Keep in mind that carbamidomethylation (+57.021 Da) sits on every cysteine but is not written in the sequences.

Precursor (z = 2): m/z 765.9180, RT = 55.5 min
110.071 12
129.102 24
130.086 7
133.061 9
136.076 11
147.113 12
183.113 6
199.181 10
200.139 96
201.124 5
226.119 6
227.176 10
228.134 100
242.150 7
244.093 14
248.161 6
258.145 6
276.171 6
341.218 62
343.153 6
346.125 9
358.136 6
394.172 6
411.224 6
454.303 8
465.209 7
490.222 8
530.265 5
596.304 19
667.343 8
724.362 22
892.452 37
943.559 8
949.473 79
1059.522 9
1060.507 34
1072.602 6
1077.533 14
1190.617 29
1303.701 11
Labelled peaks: y1-H2O (129.102), y1-NH3 (130.086), Y immonium (136.076), y1 (147.113), internal II-CO (199.181), a2 (200.139), internal GPA (226.119), internal II (227.176), b2 (228.134), internal LQ (242.150), y2 (248.161), b3 (341.218), y3 (411.224), b4 (454.303), y11-H2O++ (530.265), y5 (596.304), y6 (667.343), y7 (724.362), y9 (892.452), y10 (949.473), y11-H2O (1059.522), y11-NH3 (1060.507), y11 (1077.533), y12 (1190.617), y13 (1303.701)
Best candidate: NIILQGPAGAGQYTK
Confidence in the match: 0.99
Modified residues: none | Molecular formula: C68H111N19O21 | Precursor error: +0.8 ppm | Explained intensity: 85% | Bonds covered: 11 of 14 | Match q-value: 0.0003 | Residues the ladder does not order: N1-I2, P7-A8, G11-Q12

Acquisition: Enzyme: trypsin. The instrument was Orbitrap Exploris 480, and the fragmentation method was HCD.